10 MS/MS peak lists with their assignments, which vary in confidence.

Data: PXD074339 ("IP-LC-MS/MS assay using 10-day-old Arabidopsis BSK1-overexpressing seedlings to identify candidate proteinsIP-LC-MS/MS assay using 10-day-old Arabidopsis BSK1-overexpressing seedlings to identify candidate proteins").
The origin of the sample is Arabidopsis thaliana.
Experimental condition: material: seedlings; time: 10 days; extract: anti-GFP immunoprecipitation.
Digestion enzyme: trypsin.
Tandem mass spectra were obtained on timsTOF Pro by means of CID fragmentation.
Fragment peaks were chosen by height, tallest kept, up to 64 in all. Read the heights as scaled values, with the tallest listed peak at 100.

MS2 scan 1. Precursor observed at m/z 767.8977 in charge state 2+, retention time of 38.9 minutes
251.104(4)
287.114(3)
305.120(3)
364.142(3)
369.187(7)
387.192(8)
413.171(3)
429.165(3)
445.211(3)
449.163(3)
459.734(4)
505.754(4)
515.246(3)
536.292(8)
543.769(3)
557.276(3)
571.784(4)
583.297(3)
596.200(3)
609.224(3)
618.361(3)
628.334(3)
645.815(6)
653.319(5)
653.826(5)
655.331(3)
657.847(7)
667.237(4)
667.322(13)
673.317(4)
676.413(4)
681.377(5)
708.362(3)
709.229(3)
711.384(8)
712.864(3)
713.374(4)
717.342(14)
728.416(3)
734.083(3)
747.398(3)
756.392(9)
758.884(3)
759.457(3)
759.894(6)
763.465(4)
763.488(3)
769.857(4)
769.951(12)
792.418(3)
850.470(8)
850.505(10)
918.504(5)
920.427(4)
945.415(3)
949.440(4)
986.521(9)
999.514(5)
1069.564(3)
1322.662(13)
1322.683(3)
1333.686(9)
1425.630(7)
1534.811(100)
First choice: no reliable match

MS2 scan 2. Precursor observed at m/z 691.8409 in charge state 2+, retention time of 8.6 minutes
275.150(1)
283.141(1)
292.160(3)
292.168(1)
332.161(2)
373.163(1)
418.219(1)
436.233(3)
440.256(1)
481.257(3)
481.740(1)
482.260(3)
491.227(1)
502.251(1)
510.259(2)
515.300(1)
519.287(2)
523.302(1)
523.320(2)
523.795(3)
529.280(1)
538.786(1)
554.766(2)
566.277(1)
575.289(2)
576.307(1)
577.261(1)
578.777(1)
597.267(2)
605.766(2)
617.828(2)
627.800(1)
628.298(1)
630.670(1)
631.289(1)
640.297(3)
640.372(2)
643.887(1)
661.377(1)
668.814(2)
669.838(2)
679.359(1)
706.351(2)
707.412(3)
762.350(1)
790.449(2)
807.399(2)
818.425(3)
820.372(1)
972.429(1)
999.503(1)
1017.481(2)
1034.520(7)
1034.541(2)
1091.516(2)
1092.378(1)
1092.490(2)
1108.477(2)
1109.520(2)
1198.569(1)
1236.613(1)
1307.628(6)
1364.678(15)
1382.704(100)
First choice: no peptide assigned

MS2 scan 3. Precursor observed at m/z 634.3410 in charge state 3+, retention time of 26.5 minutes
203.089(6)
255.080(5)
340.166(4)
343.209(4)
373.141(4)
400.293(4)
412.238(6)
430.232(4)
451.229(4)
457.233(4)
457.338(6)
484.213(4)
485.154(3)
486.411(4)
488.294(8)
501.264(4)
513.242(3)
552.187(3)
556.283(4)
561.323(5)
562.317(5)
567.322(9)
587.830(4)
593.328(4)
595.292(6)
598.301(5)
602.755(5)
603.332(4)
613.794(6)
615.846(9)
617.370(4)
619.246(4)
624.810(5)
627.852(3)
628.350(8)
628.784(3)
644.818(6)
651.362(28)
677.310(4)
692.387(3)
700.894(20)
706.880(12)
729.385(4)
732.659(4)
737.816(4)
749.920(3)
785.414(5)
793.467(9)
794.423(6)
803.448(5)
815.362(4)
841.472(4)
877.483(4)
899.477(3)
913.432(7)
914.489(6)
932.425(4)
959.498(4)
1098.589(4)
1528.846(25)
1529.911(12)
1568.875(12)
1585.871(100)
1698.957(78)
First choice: AMIGQVAGGGRTEK(+57.02)PMLK (25%); AMIGQVAGGGRTE(+57.02)KPMLK (10%); something unlisted (65%)
Matched peaks, assuming the first:
* 203.089 = b2
* 488.294 = y4
* 501.264 = b5
* 615.846 = y11(2+)
* 628.350 = precursor-H2O(3+)
* 651.362 = y12(2+)
* 692.387 = y13-NH3(2+)
* 700.894 = y13(2+)
* 785.414 = b9
* 841.472 = y16-NH3(2+)
* 1528.846 = y14
* 1585.871 = y15
* 1698.957 = y16

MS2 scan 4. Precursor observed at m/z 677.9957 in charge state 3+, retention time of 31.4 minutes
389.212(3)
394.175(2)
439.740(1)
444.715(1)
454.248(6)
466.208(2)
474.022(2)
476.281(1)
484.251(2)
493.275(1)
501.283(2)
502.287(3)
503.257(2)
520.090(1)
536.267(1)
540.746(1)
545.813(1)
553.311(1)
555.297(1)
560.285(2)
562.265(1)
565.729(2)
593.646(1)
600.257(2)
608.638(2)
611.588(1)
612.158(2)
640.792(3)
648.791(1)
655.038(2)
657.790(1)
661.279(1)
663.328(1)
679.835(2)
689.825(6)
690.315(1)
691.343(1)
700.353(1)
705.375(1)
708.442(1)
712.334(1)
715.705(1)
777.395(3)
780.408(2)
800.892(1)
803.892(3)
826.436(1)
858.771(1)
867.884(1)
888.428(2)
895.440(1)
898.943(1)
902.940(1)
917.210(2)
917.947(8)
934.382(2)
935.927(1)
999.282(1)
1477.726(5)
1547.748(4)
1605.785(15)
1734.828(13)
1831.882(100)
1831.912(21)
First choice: SIPEGAVVC(+57.02)NVEH(+57.02)HVGDR (20%); SIPEGAVVC(+57.02)NVEHH(+57.02)VGDR (15%); something unlisted (65%)
Matched peaks, assuming the first:
* 444.715 = y7-H2O(2+)
* 484.251 = b5
* 503.257 = y8(2+)
* 553.311 = PEGAVV internal
* 689.825 = y11(2+)
* 777.395 = y6
* 888.428 = y7-H2O
* 1477.726 = y12
* 1605.785 = y14
* 1734.828 = y15
* 1831.882 = y16

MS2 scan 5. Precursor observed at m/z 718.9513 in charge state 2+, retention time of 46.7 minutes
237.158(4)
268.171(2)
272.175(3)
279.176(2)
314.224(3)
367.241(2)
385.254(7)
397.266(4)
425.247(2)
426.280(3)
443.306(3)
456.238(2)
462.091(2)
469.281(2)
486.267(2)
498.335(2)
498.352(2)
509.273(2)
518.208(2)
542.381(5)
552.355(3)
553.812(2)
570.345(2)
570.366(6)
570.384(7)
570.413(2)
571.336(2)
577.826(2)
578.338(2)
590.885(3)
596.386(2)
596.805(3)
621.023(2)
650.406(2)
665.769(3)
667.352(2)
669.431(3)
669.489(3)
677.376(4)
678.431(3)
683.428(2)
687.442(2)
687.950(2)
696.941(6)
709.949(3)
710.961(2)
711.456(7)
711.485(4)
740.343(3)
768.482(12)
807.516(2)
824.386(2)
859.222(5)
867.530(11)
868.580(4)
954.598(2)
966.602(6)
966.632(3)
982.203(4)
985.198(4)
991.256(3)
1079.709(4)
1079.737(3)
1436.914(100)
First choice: K(+57.02)ATLVVGNVLPLR (45%); (+57.02)-KATLVVGNVLPLR (20%); something unlisted (35%)
Matched peaks, assuming the first:
* 385.254 = y3
* 498.335 = y4
* 552.355 = b5-H2O
* 570.366 = b5
* 590.885 = y11(2+)
* 669.431 = b6
* 709.949 = precursor-H2O(2+)
* 711.456 = y6
* 768.482 = y7
* 867.530 = y8
* 966.602 = y9
* 1079.709 = y10

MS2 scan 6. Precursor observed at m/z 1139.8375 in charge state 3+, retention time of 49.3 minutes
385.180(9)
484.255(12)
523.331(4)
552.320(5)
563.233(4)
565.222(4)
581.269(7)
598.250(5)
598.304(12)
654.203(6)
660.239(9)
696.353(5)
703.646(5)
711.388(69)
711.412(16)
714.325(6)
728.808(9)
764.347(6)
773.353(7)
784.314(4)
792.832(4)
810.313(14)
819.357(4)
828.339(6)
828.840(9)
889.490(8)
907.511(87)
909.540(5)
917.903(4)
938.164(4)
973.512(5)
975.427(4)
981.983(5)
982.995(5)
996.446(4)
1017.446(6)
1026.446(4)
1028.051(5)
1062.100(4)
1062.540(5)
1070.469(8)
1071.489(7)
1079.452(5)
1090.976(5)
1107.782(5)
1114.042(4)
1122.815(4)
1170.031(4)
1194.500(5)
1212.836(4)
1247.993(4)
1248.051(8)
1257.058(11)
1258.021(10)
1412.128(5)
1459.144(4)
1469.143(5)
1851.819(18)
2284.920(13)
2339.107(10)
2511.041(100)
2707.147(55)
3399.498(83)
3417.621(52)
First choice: GAQQVNLPVPEGC(+57.02)TDPVAENFDPTARSDDGTC(+57.02) (90%)
Matched peaks:
* 385.180 = b4
* 484.255 = b5
* 581.269 = b6-NH3
* 598.304 = b6
* 654.203 = y6
* 660.239 = PEGC(+57.02)TD internal
* 711.388 = b7
* 784.314 = y14-NH3(2+)
* 792.832 = y14(2+)
* 810.313 = y7
* 828.339 = y15(2+)
* 828.840 = y15(2+)+i
* 889.490 = b9-H2O
* 907.511 = b9
* 917.903 = y17-NH3(2+)
* 1079.452 = y10
* 1194.500 = y11
* 1459.144 = y27-NH3(2+)
* 1851.819 = y17
* 2284.920 = y21
* 2339.107 = b22
* 2511.041 = y23
* 2707.147 = y25

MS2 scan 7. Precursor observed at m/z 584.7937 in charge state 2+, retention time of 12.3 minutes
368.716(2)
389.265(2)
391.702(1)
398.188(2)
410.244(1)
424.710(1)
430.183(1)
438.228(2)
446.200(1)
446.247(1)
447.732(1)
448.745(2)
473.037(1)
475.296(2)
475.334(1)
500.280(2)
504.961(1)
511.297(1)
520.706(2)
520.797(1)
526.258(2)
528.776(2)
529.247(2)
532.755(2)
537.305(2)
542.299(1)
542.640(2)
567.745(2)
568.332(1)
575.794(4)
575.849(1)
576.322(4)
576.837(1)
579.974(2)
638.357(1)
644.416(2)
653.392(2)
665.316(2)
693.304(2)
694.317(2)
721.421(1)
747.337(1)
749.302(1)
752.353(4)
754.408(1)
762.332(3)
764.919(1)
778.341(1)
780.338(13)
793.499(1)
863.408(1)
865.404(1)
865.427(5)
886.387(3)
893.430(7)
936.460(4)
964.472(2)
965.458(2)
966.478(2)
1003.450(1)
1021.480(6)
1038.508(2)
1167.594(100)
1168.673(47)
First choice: GGRDSGYSIAGK via the M+1 peak (85%); something unlisted (15%)
Matched peaks:
* 475.296 = y5
* 638.357 = y6
* 693.304 = b7
* 762.332 = b8-H2O
* 780.338 = b8
* 865.427 = a9
* 893.430 = b9
* 936.460 = a10
* 964.472 = b10
* 1021.480 = b11
* 1167.594 = precursor

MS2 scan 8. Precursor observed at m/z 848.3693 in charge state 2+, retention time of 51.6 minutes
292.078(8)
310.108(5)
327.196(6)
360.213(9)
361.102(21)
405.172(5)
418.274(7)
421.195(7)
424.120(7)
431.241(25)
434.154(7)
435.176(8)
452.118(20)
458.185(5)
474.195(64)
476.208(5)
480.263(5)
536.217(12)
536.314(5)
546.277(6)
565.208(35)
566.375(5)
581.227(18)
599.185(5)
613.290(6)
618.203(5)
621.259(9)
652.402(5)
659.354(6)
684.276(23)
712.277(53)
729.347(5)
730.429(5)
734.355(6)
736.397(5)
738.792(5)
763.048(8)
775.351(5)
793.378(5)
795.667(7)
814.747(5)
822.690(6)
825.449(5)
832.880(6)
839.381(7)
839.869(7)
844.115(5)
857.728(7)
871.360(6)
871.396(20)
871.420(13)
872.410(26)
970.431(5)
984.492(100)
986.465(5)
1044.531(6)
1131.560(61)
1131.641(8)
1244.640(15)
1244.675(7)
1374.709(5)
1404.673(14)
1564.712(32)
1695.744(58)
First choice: MC(+57.02)C(+57.02)LFIN(-17.03)DLDAGAGR (75%); something unlisted (25%)
Matched peaks:
* 292.078 = b2
* 421.195 = C(+57.02)LF internal
* 424.120 = a3
* 431.241 = y5
* 434.154 = C(+57.02)C(+57.02)L internal
* 452.118 = b3
* 546.277 = y6
* 565.208 = b4
* 581.227 = C(+57.02)C(+57.02)LF internal
* 659.354 = y7
* 684.276 = a5
* 712.277 = b5
* 839.381 = precursor-H2O(2+)
* 839.869 = precursor-NH3(2+)
* 871.396 = y9
* 984.492 = y10
* 1131.560 = y11
* 1244.640 = y12
* 1404.673 = y13
* 1564.712 = y14
* 1695.744 = precursor

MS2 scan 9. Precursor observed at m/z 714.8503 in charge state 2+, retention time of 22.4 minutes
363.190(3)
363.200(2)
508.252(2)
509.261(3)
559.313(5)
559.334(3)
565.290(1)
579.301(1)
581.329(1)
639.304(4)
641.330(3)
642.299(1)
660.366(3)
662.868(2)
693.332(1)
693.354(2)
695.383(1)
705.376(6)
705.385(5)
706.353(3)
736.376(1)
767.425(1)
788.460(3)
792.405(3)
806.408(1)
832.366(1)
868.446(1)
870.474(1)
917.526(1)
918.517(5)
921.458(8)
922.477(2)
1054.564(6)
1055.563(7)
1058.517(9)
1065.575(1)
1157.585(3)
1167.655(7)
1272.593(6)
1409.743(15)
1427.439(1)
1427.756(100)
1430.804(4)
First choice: GVDVHGQVPSYDR (80%); something unlisted (20%)
Matched peaks:
* 508.252 = b5
* 579.301 = y10(2+)
* 693.332 = b7
* 706.353 = precursor-NH3(2+)
* 736.376 = y6
* 792.405 = b8
* 921.458 = y8
* 1058.517 = y9
* 1157.585 = y10
* 1272.593 = y11

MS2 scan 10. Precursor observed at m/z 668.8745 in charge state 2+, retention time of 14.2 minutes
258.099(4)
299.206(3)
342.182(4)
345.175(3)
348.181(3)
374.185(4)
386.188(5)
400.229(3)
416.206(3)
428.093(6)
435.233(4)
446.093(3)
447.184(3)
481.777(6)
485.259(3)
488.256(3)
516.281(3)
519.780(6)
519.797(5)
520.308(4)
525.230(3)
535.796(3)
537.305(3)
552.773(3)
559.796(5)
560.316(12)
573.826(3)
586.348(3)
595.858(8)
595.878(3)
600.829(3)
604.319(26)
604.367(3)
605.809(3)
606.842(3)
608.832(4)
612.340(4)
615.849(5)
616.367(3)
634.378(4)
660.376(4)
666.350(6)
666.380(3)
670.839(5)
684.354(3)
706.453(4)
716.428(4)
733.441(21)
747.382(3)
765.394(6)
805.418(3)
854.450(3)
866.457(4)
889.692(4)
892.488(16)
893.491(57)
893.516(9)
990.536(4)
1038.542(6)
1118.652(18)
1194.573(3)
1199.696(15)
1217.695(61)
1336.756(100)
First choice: IGKPHTVPC(+57.02)KVT (99%)
Matched peaks:
* 299.206 = b3
* 386.188 = PC(+57.02)K internal
* 485.259 = VPC(+57.02)K internal
* 519.780 = y9(2+)
* 600.829 = b11-NH3(2+)
* 604.319 = y5
* 612.340 = y11(2+)
* 616.367 = b6-H2O
* 634.378 = b6
* 660.376 = precursor-NH3(2+)
* 716.428 = b7-NH3
* 733.441 = b7
* 990.536 = b9
* 1038.542 = y9
* 1199.696 = b11-H2O
* 1217.695 = b11
* 1336.756 = precursor